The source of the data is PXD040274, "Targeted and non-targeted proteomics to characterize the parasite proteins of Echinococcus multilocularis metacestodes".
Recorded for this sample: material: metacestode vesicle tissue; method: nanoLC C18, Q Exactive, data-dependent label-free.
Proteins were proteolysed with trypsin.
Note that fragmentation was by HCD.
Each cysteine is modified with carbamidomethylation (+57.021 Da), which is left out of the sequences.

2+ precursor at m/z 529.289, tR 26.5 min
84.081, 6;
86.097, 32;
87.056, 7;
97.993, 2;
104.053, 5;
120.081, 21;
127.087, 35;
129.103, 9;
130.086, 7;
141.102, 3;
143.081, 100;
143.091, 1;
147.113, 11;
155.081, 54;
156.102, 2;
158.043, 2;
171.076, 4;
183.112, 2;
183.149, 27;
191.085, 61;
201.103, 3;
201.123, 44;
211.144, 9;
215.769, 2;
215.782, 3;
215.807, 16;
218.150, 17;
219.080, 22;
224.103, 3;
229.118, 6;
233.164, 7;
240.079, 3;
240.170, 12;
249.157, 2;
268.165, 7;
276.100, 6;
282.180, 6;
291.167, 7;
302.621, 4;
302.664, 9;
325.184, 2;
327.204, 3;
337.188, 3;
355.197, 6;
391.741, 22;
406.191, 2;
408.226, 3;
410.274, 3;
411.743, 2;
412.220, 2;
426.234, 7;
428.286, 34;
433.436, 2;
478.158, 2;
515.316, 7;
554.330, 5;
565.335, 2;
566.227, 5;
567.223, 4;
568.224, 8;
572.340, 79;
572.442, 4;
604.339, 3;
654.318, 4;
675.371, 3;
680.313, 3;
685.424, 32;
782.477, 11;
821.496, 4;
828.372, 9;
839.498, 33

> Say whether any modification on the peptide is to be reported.
No modifications to list.

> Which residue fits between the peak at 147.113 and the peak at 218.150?
Peak-to-peak difference 71.037; matches alanine (A), residue mass 71.037.

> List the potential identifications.
SMGPIGSPLAK
Posterior probability: 99%

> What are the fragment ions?
m/z 84.081: imm K-NH3
m/z 86.097: imm L/I
m/z 104.053: imm M
m/z 127.087: GP-CO internal
m/z 129.103: y1-H2O+
m/z 130.086: y1-NH3+
m/z 147.113: y1+
m/z 155.081: GP internal
m/z 183.149: PI-CO internal
m/z 191.085: a2+
m/z 201.123: y2-NH3+
m/z 211.144: PI internal
m/z 218.150: y2+
m/z 219.080: b2+
m/z 249.157: y5-H2O++
m/z 268.165: GPI internal
m/z 276.100: b3+
m/z 282.180: PLA internal
m/z 355.197: PIGS internal
m/z 391.741: y8++
m/z 410.274: y4-H2O+
m/z 411.743: y9-NH3++
m/z 428.286: y4+
m/z 515.316: y5+
m/z 554.330: y6-H2O+
m/z 565.335: PIGSPL internal
m/z 572.340: y6+
m/z 685.424: y7+
m/z 782.477: y8+
m/z 839.498: y9+

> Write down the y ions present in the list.
y1, y2, y4, y5, y6, y7, y8 and y9.